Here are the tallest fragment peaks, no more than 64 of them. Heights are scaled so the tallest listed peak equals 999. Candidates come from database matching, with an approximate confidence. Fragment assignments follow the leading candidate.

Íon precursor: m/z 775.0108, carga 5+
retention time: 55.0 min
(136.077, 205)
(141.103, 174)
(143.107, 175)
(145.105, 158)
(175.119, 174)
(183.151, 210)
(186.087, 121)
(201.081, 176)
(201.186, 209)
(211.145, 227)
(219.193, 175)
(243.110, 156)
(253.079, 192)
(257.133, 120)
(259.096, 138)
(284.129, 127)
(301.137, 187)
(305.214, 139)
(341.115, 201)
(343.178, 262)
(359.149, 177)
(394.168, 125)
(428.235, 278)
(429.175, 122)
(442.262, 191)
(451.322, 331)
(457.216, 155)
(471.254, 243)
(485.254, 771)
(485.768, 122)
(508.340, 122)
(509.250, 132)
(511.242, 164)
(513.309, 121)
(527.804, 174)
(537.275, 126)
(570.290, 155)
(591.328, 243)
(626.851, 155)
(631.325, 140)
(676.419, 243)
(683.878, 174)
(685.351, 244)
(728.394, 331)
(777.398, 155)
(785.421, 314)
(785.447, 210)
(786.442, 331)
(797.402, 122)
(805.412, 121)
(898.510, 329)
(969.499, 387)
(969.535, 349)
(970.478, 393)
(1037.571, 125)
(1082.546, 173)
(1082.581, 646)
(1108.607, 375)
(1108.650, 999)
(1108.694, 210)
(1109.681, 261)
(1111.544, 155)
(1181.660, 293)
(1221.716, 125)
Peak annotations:
- y(1), 175.119
- AN internal, 186.087
- IP internal, 211.145
- intact tag, 305.214
- b(4)^2, 343.178
- b(6)^2, 428.235
- b(7)^2, 485.254
- b(2), 513.309
- b(9)^2, 591.328
- b(10)^2, 626.851
- b(11)^2, 683.878
- b(4), 685.351
- y(7), 728.394
- y(8), 785.421
- b(14)^2, 805.412
- y(9), 898.510
- b(7), 969.499
- y(20)-H2O^2, 1037.571
- b(8), 1082.581
- y(11), 1108.650
- b(9), 1181.660
- y(12), 1221.716
Best candidate: [iTRAQ8plex]-HAGDLGNIVANADGVAEATIVDNQIPLIGPNSVVGR
Posterior probability: 90%
Modifications: an iTRAQ 8-plex tag on the N-terminus; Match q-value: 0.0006; Precursor neutral mass: 3870.018 Da

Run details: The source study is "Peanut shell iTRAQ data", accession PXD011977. The sample is from Arachis hypogaea. Recorded for this sample: run type: fraction series; material: shell; extract: high-pH reversed-phase peptide fraction; itraq channels: mixed treatment conditions. Digestion of the proteins employed trypsin. Acquisition instrument: TripleTOF 5600.